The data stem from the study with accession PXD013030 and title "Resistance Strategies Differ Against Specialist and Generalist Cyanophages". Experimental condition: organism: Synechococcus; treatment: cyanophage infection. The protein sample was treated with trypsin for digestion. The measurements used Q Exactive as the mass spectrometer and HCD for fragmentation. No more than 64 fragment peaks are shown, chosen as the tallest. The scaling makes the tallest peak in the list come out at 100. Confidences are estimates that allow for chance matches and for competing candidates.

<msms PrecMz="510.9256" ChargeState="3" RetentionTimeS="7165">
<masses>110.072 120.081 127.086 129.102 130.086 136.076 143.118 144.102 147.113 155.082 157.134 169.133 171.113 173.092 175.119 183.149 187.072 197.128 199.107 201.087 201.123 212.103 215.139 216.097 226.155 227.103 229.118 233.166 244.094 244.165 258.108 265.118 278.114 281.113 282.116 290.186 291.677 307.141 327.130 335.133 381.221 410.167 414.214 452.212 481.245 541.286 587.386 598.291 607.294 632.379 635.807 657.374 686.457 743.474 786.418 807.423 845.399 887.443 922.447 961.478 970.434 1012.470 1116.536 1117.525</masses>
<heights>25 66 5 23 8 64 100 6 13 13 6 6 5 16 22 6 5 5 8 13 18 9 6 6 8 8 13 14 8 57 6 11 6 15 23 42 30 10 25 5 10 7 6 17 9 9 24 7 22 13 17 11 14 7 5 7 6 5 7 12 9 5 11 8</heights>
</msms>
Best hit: [+57.0215]-IFPGGDTEYLHPK [favoured, 75%]
Neutral mass: 1529.755 Da
Peaks accounted for:
110.07 → immonium H
120.08 → immonium F
127.09 → internal PG-CO
129.10 → y1-H2O
130.09 → y1-NH3
136.08 → immonium Y
143.12 → a1
147.11 → y1
155.08 → internal PG
171.11 → b1
212.10 → internal PGG
226.16 → y2-H2O
244.17 → y2
290.19 → a2
327.13 → internal PGGD
381.22 → y3
414.21 → internal YLH
598.29 → y11-H2O++
607.29 → y11++
657.37 → y5
786.42 → y6
887.44 → y7
1116.54 → y10
1117.53 → y10 isotope